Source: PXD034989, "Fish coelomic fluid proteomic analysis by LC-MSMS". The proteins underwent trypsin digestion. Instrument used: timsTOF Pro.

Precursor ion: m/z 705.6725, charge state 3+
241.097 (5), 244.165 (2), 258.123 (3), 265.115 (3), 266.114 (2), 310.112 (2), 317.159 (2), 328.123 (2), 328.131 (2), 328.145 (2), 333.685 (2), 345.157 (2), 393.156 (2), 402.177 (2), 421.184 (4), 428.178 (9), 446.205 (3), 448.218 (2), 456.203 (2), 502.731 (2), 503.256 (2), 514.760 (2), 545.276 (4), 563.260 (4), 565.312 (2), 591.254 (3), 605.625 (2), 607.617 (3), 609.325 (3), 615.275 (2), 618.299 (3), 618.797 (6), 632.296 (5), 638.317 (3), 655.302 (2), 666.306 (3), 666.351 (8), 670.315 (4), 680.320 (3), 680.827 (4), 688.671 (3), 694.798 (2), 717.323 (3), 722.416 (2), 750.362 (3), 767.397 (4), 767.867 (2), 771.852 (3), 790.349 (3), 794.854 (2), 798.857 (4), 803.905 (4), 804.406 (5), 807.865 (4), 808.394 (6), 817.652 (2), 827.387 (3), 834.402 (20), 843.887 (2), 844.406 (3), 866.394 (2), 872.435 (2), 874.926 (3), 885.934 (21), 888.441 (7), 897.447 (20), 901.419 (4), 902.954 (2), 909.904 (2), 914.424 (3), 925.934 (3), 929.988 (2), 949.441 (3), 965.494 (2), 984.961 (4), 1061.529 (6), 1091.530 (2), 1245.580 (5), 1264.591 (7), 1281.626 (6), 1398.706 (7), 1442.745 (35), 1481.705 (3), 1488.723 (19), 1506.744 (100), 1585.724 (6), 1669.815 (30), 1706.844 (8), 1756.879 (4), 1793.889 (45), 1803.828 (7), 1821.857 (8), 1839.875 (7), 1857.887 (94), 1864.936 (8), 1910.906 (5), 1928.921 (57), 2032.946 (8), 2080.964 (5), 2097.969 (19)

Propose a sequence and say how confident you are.
WASTYPQRPNM[+15.9949]TPSTHPK (99%)

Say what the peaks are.
m/z 244.165: y2
m/z 258.123: b2
m/z 317.159: a3
m/z 333.685: y6(2+)
m/z 345.157: b3
m/z 446.205: b4
m/z 591.254: b5-H2O
m/z 666.306: b11-NH3(2+)
m/z 666.351: y6
m/z 767.397: y7
m/z 885.934: y15(2+)
m/z 914.424: y8
m/z 984.961: b17(2+)
m/z 1061.529: y10-CH4SO
m/z 1264.591: y11-NH3
m/z 1281.626: y11
m/z 1442.745: y13-CH4SO
m/z 1488.723: y13-H2O
m/z 1506.744: y13
m/z 1669.815: y14
m/z 1793.889: y16-CH4SO
m/z 1839.875: y16-H2O
m/z 1857.887: y16
m/z 1864.936: y17-CH4SO
m/z 1910.906: y17-H2O
m/z 1928.921: y17